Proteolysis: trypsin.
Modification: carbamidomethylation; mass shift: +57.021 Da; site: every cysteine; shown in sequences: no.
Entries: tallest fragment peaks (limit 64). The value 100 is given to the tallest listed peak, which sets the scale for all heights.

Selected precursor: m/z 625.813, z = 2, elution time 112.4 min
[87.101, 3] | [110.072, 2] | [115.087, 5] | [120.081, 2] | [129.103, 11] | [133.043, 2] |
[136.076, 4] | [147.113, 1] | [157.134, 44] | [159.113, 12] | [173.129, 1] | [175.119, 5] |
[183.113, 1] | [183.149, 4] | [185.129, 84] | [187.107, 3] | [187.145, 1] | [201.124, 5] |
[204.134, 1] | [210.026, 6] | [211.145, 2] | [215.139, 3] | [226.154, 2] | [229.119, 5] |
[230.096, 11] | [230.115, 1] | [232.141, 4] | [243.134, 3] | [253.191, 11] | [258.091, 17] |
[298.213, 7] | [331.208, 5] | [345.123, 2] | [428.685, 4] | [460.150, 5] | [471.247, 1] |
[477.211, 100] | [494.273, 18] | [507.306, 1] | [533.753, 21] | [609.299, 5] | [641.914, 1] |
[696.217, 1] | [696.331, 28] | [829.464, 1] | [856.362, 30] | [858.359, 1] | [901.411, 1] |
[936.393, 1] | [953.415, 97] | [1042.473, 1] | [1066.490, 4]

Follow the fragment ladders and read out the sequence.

The precursor, m/z 625.813 with charge state 2+, has neutral mass 1249.611 Da.

We read the y series from the C-terminus, starting from water plus a proton (19.018):
y1 175.119: +156.101 = R
y2 232.141: +57.022 = G
y3 331.208: +99.067 = V
y4 494.273: +163.065 = Y
y5 609.299: +115.026 = D
y6 696.331: +87.032 = S
y7 856.362: +160.031 = C(+57.02)
y8 953.415: +97.053 = P
y9 1066.490: +113.075 = L/I
Gap from the last y ion to MH+: 184.13 = a gap, perhaps A + L/I

In the b series, reading runs from the N-terminus and begins at a proton (1.007):
b2 185.129: +184.122 = a gap, perhaps A + L/I
b3 298.213: +113.084 = L/I

Partial sequence: [184.122]LPCSDYVGR. Any L could be I.

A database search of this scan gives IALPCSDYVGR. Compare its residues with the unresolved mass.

184.122: IA, 184.121 by calculation
The peptide's calculated mass is 1249.613 Da.

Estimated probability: 99%
Labelled peaks:
477.211,y8^2
953.415,y8
185.129,b2
157.134,a2
856.362,y7
696.331,y6
533.753,y9^2
494.273,y4
258.091,internal PC
230.096,internal PC-CO
298.213,b3
331.208,y3
460.150,internal PCSD
175.119,y1
609.299,y5
1066.490,y9
428.685,y7^2
232.141,y2
183.149,internal LP-CO
136.076,imm. Y
211.145,internal LP
345.123,internal PCS
133.043,imm. C(cam)
936.393,y8-NH3